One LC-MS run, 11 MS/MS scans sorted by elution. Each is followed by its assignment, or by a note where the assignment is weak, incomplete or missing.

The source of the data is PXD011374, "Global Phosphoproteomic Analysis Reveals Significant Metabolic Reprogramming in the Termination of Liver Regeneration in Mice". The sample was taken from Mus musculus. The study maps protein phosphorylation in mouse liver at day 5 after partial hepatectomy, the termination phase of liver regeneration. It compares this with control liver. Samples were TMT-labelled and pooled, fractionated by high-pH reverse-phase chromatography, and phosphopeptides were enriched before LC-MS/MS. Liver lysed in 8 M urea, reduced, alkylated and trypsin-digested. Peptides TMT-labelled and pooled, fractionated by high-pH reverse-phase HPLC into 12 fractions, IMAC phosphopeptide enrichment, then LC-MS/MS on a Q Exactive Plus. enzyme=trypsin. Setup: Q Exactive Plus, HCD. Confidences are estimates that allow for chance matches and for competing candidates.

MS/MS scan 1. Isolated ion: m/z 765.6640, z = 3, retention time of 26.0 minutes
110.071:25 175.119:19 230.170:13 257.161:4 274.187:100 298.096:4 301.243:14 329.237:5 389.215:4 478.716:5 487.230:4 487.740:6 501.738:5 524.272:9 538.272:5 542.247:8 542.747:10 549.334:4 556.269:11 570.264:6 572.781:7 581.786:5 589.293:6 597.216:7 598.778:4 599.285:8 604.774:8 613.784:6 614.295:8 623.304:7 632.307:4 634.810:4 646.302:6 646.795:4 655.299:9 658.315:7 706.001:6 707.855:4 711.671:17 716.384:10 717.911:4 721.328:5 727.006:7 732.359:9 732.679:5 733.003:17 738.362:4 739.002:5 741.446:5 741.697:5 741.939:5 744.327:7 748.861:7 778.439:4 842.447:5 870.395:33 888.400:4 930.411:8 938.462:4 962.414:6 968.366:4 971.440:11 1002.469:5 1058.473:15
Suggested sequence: (tmt)-VM(ox)HTQC(cam)HSTPDS(ph)AEDVR
Confidence: 95%
Modified residues: a TMT 6/10/11-plex tag on the N-terminus, oxidation on M2, carbamidomethylation on C6 and phosphorylation on S12
Species: Mus musculus
Precursor neutral mass: 2293.970 Da
Order taken from the database: M2-C6, P10-S12, A13-E14
Labelled peaks: 110.071 [imm H], 175.119 [y1], 230.170 [whole tag], 257.161 [y2-NH3], 274.187 [y2], 298.096 [internal C(cam)H], 301.243 [a1], 329.237 [b1], 389.215 [y3], 501.738 [b6²⁺], 549.334 [b3-CH4SO], 570.264 [b7²⁺], 589.293 [y5], 604.774 [b8-H2O²⁺], 613.784 [b8²⁺], 655.299 [b9-H2O²⁺], 658.315 [y6-H3PO4], 733.003 [prec-H3PO4³⁺], 744.327 [prec-CH4SO³⁺], 778.439 [b5-CH4SO], 870.395 [y8-H3PO4], 962.414 [b15-H3PO4²⁺], 968.366 [y8], 971.440 [y9-H3PO4], 1002.469 [b6], 1058.473 [y10-H3PO4]

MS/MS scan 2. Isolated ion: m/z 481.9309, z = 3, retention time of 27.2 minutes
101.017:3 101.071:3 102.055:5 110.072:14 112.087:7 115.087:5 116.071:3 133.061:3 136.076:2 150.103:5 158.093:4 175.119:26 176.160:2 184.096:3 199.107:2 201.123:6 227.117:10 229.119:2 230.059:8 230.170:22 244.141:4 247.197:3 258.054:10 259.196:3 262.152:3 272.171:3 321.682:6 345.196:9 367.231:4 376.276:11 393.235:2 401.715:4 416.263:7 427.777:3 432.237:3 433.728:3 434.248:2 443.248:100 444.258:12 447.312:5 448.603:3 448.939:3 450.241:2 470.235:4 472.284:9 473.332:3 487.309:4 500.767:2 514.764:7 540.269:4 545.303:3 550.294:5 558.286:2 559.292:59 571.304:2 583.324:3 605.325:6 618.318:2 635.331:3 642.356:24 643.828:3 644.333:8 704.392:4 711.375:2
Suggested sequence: (tmt)-DVDSRPEIQR
Confidence: 99%
Modified residues: a TMT 6/10/11-plex tag on the N-terminus
Species: Mus musculus
Precursor neutral mass: 1442.771 Da
Order taken from the database: S4-R5
Labelled peaks: 101.071 [imm Q], 102.055 [imm E], 112.087 [imm R-NH3], 158.093 [y1-NH3], 175.119 [y1], 230.170 [whole tag], 244.141 [internal SR], 321.682 [y5²⁺], 345.196 [b1], 401.715 [b5²⁺], 416.263 [y3], 434.248 [y7-H2O²⁺], 443.248 [y7²⁺], 450.241 [b6²⁺], 470.235 [internal SRPE], 500.767 [y8²⁺], 514.764 [b7²⁺], 545.303 [y4], 550.294 [y9²⁺], 559.292 [b3], 571.304 [b8²⁺], 635.331 [b9²⁺], 642.356 [y5]

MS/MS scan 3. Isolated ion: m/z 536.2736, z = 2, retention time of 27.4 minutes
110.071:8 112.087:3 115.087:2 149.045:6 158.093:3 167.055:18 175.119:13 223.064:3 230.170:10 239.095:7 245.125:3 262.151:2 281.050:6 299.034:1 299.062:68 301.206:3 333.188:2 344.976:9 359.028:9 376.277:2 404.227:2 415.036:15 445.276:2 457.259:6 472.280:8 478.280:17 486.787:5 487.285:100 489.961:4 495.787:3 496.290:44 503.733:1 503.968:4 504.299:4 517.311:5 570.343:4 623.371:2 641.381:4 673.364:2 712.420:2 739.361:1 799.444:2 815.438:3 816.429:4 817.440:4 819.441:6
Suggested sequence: (tmt)-ASS(ph)IAASR
Confidence: 50%
Other contenders: (tmt)-AS(ph)SIAASR, probability 40%
Localization is not certain.
Precursor neutral mass: 1070.533 Da
Labelled peaks under the best match: 112.087 [imm R-NH3], 158.093 [y1-NH3], 175.119 [y1], 230.170 [whole tag], 245.125 [y2-NH3], 262.151 [y2], 301.206 [b1], 333.188 [y3], 404.227 [y4], 457.259 [b3-H3PO4], 487.285 [prec-H3PO4²⁺], 517.311 [y5], 570.343 [b4-H3PO4], 641.381 [b5-H3PO4], 673.364 [y7-H3PO4], 712.420 [b6-H3PO4], 739.361 [b5], 799.444 [b7-H3PO4]

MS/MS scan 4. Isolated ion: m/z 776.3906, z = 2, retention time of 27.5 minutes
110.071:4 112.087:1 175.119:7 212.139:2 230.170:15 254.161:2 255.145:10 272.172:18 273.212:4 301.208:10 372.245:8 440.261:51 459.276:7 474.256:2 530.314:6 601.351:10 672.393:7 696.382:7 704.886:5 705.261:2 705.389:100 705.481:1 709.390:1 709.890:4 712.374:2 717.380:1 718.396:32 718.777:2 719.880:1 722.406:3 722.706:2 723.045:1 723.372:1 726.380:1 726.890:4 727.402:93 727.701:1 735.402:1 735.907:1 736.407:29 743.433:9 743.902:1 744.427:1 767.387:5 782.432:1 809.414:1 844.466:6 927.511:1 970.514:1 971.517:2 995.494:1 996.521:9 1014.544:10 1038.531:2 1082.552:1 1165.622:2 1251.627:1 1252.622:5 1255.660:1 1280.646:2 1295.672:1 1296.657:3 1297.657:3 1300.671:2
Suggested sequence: (tmt)-AASAAAATT(ph)SPAPR
Confidence: 50%
Other contenders: (tmt)-AASAAAATTS(ph)PAPR, probability 35%; (tmt)-AASAAAAT(ph)TSPAPR, probability 10%
Localization is not certain.
Precursor neutral mass: 1550.767 Da
Labelled peaks under the best match: 112.087 [imm R-NH3], 175.119 [y1], 230.170 [whole tag], 254.161 [y2-H2O], 255.145 [y2-NH3], 272.172 [y2], 273.212 [a1], 301.208 [b1], 372.245 [b2], 440.261 [y4], 459.276 [b3], 530.314 [b4], 601.351 [b5], 672.393 [b6], 727.402 [prec-H3PO4²⁺], 743.433 [b7], 767.387 [prec-H2O²⁺], 844.466 [b8], 927.511 [b9-H3PO4], 1014.544 [b10-H3PO4], 1082.552 [y12-H3PO4]

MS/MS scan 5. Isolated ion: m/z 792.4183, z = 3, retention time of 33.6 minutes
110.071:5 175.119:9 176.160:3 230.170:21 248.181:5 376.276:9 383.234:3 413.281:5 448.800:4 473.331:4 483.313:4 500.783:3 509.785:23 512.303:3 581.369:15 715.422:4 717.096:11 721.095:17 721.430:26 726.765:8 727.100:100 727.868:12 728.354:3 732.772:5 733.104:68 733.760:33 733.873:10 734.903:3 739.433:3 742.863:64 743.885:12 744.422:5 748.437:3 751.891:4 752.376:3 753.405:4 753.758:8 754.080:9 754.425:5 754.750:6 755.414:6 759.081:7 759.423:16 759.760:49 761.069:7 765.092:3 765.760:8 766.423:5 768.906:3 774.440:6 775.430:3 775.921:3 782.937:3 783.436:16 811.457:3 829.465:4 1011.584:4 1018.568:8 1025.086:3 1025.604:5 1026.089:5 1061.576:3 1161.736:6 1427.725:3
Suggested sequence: (tmt)-GPQPRPSS(ph)PVS(ph)APVRPK(tmt)
Confidence: 95%
Modified residues: a TMT 6/10/11-plex tag on the N-terminus, phosphorylation on S8, phosphorylation on S11 and a TMT 6/10/11-plex tag on K17
Species: Mus musculus
Precursor neutral mass: 2374.233 Da
Order taken from the database: G1-Q3, P4-R5, P6-S11, P13-R15
Labelled peaks: 230.170 [whole tag], 376.276 [y1], 383.234 [b5²⁺], 413.281 [y5²⁺], 448.800 [y6²⁺], 473.331 [y2], 483.313 [y7-H3PO4²⁺], 509.785 [b8-H3PO4²⁺], 512.303 [b3], 581.369 [y9-H3PO4²⁺], 748.437 [b5-NH3], 759.760 [prec-H3PO4³⁺], 1018.568 [b8-H3PO4], 1161.736 [y9-H3PO4]

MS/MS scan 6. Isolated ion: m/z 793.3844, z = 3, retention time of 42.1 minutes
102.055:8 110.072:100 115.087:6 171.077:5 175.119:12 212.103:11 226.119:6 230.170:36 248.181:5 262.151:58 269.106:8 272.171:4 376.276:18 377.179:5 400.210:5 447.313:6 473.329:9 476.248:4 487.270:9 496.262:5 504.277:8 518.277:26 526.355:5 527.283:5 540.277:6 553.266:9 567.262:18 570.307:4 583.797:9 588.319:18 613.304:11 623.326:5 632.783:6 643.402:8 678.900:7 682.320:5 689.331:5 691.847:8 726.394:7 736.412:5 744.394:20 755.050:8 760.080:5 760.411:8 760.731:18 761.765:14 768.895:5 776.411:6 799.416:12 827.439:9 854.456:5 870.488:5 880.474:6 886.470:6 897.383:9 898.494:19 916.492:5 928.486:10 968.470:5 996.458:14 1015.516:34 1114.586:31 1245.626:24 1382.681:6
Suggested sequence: (tmt)-S(ph)TSTPNVHMVSTTLHVDSR
Confidence: 45%
Other contenders: (tmt)-STS(ph)TPNVHMVSTTLHVDSR, probability 25%; (tmt)-STST(ph)PNVHMVSTTLHVDSR, probability 20%; (tmt)-ST(ph)STPNVHMVSTTLHVDSR, probability 10%
Localization is not certain.
Species: Mus musculus
Precursor neutral mass: 2377.131 Da
Labelled peaks under the best match: 110.072 [imm H], 175.119 [y1], 212.103 [internal PN], 230.170 [whole tag], 262.151 [y2], 269.106 [internal HM], 377.179 [y3], 476.248 [y4], 487.270 [b3-H3PO4], 518.277 [b8-H3PO4²⁺], 567.262 [b8²⁺], 583.797 [b9-H3PO4²⁺], 588.319 [b4-H3PO4], 613.304 [y5], 632.783 [b9²⁺], 682.320 [b10²⁺], 691.847 [y12²⁺], 726.394 [y6], 760.731 [prec-H3PO4³⁺], 799.416 [b6-H3PO4], 827.439 [y7], 897.383 [b6], 898.494 [b7-H3PO4], 928.486 [y8], 968.470 [a7], 996.458 [b7], 1015.516 [y9], 1114.586 [y10], 1245.626 [y11], 1382.681 [y12]

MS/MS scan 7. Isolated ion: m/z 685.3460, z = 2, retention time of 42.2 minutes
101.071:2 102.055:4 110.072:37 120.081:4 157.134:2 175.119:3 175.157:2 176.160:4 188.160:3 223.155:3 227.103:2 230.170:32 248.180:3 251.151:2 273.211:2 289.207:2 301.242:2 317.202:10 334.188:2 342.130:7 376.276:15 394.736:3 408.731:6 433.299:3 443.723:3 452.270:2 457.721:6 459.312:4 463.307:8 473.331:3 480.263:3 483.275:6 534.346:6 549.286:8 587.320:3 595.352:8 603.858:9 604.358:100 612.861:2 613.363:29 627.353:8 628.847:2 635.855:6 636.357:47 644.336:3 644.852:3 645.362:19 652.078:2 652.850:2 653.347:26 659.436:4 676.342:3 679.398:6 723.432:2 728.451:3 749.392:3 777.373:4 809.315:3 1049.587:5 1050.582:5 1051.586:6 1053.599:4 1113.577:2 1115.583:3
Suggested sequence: (tmt)-SYS(ph)SLM(ox)K(tmt)
Confidence: 95%
Modified residues: a TMT 6/10/11-plex tag on the N-terminus, phosphorylation on S3, oxidation on M6 and a TMT 6/10/11-plex tag on K7
Species: Mus musculus
Precursor neutral mass: 1368.677 Da
Order taken from the database: S4-M6
Labelled peaks: 230.170 [whole tag], 289.207 [a1], 317.202 [b1], 376.276 [y1], 452.270 [a2], 459.312 [y2-CH4SO], 480.263 [b2], 549.286 [b3-H3PO4], 636.357 [prec-H3PO4²⁺], 653.347 [prec-CH4SO²⁺], 676.342 [prec-H2O²⁺], 723.432 [y4], 749.392 [b5-H3PO4]

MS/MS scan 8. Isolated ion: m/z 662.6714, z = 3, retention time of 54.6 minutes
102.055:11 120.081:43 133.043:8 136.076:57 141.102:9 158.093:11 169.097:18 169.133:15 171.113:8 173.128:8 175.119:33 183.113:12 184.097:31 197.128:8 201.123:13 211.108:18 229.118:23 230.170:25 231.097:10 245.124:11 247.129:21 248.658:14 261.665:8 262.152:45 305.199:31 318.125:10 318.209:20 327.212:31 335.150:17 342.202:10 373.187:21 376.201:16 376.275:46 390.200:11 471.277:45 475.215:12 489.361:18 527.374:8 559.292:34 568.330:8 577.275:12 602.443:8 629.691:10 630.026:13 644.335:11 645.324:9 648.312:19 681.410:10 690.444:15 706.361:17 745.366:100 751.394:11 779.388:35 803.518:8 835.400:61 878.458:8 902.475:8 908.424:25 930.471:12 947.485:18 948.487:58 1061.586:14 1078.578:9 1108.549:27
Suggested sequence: (tmt)-ATS(ph)PLVSLYPALEC(cam)R
Confidence: 90%
Other contenders: (tmt)-AT(ph)SPLVSLYPALEC(cam)R, probability 10%
Localization is not certain.
Modified residues: a TMT 6/10/11-plex tag on the N-terminus, phosphorylation on S3 and carbamidomethylation on C14
Species: Mus musculus
Precursor neutral mass: 1984.992 Da
Order taken from the database: A1-L5, S7-L8, L12-E13
Labelled peaks under the best match: 102.055 [imm E], 133.043 [imm C(cam)], 136.076 [imm Y], 158.093 [y1-NH3], 175.119 [y1], 230.170 [whole tag], 318.125 [y2-NH3], 335.150 [y2], 373.187 [y6²⁺], 471.277 [b3-H3PO4], 568.330 [b4-H3PO4], 577.275 [y4], 648.312 [y5], 681.410 [b5-H3PO4], 745.366 [y6], 751.394 [a5], 779.388 [b5], 878.458 [b6], 908.424 [y7], 947.485 [b7-H2O], 1078.578 [b8], 1108.549 [y9]

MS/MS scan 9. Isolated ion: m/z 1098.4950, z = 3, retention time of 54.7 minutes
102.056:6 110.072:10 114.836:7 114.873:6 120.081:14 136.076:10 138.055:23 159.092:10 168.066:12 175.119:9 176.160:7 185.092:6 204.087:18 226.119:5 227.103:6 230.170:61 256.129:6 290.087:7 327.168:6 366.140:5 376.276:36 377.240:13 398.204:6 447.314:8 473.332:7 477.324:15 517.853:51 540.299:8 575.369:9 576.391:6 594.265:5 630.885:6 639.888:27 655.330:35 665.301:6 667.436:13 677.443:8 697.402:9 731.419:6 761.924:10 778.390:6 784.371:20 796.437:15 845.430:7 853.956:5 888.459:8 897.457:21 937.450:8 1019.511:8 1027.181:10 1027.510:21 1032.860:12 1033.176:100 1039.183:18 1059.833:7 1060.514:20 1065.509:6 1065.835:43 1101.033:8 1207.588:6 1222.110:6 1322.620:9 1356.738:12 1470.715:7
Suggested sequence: (tmt)-FYDEIYFDS(ph)DS(ph)EDEDK(tmt)TVTK(tmt)
Confidence: 99%
Modified residues: a TMT 6/10/11-plex tag on the N-terminus, phosphorylation on S9, phosphorylation on S11, a TMT 6/10/11-plex tag on K16 and a TMT 6/10/11-plex tag on K20
Species: Mus musculus
Precursor neutral mass: 3292.463 Da
Order taken from the database: S9-D10
Labelled peaks: 102.056 [imm E], 120.081 [imm F], 136.076 [imm Y], 230.170 [whole tag], 376.276 [y1], 377.240 [b1], 477.324 [y2], 517.853 [y5²⁺], 540.299 [b2], 575.369 [y6²⁺], 576.391 [y3], 630.885 [y7-H2O²⁺], 639.888 [y7²⁺], 655.330 [b3], 677.443 [y4], 697.402 [y8²⁺], 761.924 [y9²⁺], 784.371 [b4], 796.437 [y10-H3PO4²⁺], 845.430 [y10²⁺], 853.956 [y11-H3PO4²⁺], 897.457 [b5], 937.450 [y12-H3PO4²⁺], 1060.514 [b6], 1065.835 [prec-H3PO4³⁺], 1207.588 [b7], 1322.620 [b8]

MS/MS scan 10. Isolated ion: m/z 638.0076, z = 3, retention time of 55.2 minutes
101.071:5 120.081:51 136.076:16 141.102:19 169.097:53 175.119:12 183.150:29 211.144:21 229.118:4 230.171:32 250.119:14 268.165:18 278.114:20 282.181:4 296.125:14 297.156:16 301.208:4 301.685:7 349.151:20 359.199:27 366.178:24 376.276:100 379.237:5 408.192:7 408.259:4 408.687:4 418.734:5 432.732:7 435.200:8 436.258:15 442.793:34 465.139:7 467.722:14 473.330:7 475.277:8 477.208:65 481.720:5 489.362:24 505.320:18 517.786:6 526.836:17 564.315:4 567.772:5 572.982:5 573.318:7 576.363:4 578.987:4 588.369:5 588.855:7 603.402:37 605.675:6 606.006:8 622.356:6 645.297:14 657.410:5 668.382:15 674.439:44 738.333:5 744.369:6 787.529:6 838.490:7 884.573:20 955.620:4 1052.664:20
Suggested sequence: (ac)-SS(ph)PAQPAVPAPLANLK(tmt)
Confidence: 90%
Other contenders: (ac)-S(ph)SPAQPAVPAPLANLK(tmt), probability 5%
Localization is not certain.
Modified residues: acetylation on the N-terminus, phosphorylation on S2 and a TMT 6/10/11-plex tag on K16
Species: Mus musculus
Precursor neutral mass: 1911.001 Da
Order taken from the database: S1-A4, Q5-A7
Labelled peaks under the best match: 101.071 [imm Q], 230.171 [whole tag], 268.165 [internal PAV], 282.181 [internal APL], 296.125 [b3-H3PO4], 297.156 [internal PAQ], 376.276 [y1], 379.237 [internal PAPL], 436.258 [internal PAVPA], 442.793 [y6²⁺], 465.139 [b4], 489.362 [y2], 526.836 [y8²⁺], 564.315 [internal PAQPAV], 576.363 [y9²⁺], 603.402 [y3], 657.410 [y4-NH3], 674.439 [y4], 787.529 [y5], 884.573 [y6], 955.620 [y7], 1052.664 [y8]

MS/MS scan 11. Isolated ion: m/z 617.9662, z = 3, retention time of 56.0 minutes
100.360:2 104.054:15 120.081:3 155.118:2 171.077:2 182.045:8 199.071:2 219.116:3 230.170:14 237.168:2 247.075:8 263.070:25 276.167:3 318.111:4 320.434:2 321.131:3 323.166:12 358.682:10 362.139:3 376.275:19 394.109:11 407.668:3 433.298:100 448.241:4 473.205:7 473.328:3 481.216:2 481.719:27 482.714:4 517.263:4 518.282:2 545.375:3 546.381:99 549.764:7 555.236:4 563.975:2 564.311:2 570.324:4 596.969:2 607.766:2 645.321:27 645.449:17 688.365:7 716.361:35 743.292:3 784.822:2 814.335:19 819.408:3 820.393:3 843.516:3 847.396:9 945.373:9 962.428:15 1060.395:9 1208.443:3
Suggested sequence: (tmt)-SMS(ph)QAMDM(ox)VLGK(tmt)
Confidence: 95%
Modified residues: a TMT 6/10/11-plex tag on the N-terminus, phosphorylation on S3, oxidation on M8 and a TMT 6/10/11-plex tag on K12
Species: Mus musculus
Precursor neutral mass: 1850.877 Da
Order taken from the database: S1-M2, S3-Q4
Labelled peaks: 104.054 [imm M], 230.170 [whole tag], 247.075 [internal MD], 263.070 [internal DM(ox)], 318.111 [internal AMD], 362.139 [internal DM(ox)V], 376.275 [y1], 394.109 [internal MDM(ox)], 433.298 [y2], 448.241 [b2], 517.263 [b3-H3PO4], 546.381 [y3], 645.321 [b4-H3PO4], 645.449 [y4], 716.361 [b5-H3PO4], 743.292 [b4], 814.335 [b5], 843.516 [y6-CH4SO], 847.396 [b6-H3PO4], 945.373 [b6], 962.428 [b7-H3PO4], 1060.395 [b7]